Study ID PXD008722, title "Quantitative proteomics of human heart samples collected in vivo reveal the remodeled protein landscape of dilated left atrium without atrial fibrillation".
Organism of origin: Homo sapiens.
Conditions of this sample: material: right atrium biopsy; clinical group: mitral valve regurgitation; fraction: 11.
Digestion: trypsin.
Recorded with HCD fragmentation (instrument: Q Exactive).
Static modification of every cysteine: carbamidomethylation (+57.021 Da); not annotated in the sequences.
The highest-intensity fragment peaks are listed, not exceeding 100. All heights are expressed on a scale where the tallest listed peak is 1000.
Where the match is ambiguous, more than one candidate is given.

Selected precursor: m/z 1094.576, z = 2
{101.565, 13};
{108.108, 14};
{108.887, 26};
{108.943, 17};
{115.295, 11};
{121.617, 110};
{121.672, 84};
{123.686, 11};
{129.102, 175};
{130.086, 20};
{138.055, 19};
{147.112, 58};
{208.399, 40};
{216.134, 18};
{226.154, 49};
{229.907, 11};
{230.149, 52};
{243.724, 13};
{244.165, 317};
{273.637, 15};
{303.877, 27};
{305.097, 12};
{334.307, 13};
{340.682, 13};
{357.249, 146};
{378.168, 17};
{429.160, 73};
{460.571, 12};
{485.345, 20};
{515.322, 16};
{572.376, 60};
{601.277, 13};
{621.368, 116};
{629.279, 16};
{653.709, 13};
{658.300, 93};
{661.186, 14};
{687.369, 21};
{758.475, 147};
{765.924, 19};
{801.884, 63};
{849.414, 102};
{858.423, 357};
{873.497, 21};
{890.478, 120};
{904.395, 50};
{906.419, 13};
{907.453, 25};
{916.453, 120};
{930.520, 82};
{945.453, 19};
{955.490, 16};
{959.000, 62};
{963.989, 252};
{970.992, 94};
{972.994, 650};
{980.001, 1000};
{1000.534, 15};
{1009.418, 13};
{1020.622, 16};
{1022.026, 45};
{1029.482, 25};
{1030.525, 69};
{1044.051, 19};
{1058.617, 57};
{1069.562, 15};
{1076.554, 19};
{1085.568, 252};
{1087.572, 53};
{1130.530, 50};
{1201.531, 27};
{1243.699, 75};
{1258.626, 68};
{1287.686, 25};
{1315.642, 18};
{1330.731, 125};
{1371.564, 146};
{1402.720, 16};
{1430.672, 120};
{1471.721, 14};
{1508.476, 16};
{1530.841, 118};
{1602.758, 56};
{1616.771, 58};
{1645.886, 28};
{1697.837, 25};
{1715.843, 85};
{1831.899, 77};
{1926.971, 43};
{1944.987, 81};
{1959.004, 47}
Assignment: TKPSEDSLSGQKGDSVSKLPK
Reliability: near certain, 99%
Chemical formula: C92H158N26O35; Intensity explained: 74%; Cleavages seen: 15 of 20; Measured neutral mass: 2187.137 Da
Annotation: y1 147.112; y2 244.165; y3 357.249; y4 485.345; y5 572.376; y7 758.475; y8 873.497; y9 930.520; y10 1058.617; y12 1243.699; y13 1330.731; y15 1530.841; y15²⁺ 765.924; y16 1645.886; y19 1959.004; y19²⁺ 980.001; y20²⁺ 1044.051; b2 230.149; b6 658.300; b8 858.423; b9 945.453; b11 1130.530; b12 1258.626; b13 1315.642; b14 1430.672; b16 1616.771; b18 1831.899; b18²⁺ 916.453; b19 1944.987; b19²⁺ 972.994; y1-H2O 129.102; y1-NH3 130.086; y2-H2O 226.154; y19-H2O²⁺ 970.992; b18-H2O²⁺ 907.453; b19-H2O 1926.971; b19-H2O²⁺ 963.989; p-H2O²⁺ 1085.568; int. SK 216.134; int. PSED 429.160; int. PSEDSL 629.279